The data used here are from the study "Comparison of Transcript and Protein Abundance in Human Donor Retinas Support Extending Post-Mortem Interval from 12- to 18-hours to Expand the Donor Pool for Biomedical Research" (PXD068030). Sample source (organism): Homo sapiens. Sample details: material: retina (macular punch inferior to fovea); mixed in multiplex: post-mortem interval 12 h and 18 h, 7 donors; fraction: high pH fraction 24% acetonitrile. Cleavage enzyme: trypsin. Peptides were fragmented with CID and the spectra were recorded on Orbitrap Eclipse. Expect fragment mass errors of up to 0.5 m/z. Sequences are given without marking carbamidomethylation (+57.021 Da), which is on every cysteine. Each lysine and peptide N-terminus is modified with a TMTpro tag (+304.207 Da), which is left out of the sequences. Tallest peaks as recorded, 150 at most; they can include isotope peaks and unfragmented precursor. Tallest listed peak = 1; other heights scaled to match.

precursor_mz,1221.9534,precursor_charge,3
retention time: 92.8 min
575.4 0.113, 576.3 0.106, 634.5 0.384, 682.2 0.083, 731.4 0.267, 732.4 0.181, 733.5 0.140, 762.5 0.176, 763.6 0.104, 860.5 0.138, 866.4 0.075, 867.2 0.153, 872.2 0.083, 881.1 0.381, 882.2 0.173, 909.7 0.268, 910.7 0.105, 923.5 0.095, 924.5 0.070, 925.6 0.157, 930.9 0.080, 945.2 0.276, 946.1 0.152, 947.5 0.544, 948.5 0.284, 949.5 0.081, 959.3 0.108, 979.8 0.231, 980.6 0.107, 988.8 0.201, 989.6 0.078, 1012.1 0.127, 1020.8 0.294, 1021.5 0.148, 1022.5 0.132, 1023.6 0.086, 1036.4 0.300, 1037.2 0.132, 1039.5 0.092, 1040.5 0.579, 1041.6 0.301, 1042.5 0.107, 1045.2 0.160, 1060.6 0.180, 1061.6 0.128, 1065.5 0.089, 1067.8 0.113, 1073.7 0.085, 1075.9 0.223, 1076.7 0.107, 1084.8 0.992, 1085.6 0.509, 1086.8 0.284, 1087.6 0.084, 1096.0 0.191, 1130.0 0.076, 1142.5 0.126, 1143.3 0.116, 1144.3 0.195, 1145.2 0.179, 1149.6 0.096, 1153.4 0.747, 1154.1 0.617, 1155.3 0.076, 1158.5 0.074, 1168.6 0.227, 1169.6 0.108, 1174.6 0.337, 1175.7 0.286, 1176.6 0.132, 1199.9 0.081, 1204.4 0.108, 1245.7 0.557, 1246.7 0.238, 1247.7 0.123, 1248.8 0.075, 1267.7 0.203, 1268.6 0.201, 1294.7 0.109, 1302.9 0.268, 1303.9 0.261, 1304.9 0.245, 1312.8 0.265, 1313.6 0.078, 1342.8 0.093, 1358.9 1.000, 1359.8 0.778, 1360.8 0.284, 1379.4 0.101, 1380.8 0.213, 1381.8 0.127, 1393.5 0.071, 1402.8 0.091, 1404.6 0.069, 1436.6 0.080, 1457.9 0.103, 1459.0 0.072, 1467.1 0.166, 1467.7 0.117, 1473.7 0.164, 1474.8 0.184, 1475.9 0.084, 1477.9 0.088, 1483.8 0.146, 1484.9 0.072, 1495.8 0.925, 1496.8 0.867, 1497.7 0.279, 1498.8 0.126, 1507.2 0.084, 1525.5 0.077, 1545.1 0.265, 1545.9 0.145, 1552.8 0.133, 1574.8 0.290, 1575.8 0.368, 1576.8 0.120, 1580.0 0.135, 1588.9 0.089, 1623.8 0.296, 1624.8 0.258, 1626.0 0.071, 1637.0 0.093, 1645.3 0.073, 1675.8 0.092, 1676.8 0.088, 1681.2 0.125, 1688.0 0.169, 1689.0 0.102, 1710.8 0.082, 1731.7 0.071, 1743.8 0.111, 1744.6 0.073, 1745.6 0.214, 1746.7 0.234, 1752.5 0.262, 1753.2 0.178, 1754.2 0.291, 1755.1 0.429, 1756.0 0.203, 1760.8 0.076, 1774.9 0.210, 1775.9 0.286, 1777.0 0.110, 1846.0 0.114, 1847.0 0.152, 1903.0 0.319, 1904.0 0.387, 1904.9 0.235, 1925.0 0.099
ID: SLEQYDQVLDGAHGASLTDLAN[Deamidated]LSEGVSLAER
Conf.: 75%
Also possible: SLEQYDQVLDGAHGASLTDLANLSEGVSLAER isolated at M+1 (prob. 10%); none of these (prob. 15%)
Matched peaks, assuming the first: 575.4 [y5], 634.5 [b3 or b8(2+)], 731.4 [y7], 762.5 [b4], 763.6 [b4 13C], 860.5 [y8], 881.1 [b13(2+)], 945.2 [b15(2+)], 947.5 [y9], 948.5 [y9 13C], 988.8 [b16(2+)], 1040.5 [b6], 1041.6 [b6 13C], 1045.2 [b17(2+)], 1060.6 [y10], 1061.6 [y10 13C], 1084.8 [y22(2+)], 1142.5 [y23(2+)], 1153.4 [b19(2+)], 1158.5 [y11-NH3], 1168.6 [b7], 1169.6 [b7 13C], 1246.7 [y12], 1247.7 [y12 13C], 1267.7 [b8], 1268.6 [b8 13C], 1302.9 [b22(2+)], 1312.8 [y26(2+)], 1380.8 [b9], 1381.8 [b9 13C], 1402.8 [b24(2+)], 1474.8 [y14], 1475.9 [y14 13C], 1495.8 [b10 or b26(2+)], 1552.8 [b11], 1575.8 [y15], 1576.8 [y15 13C], 1588.9 [b28(2+)], 1623.8 [b12], 1624.8 [b12 13C], 1645.3 [b29(2+)], 1745.6 [b31(2+)], 1760.8 [b13], 1775.9 [y17], 1777.0 [y17 13C], 1847.0 [y18]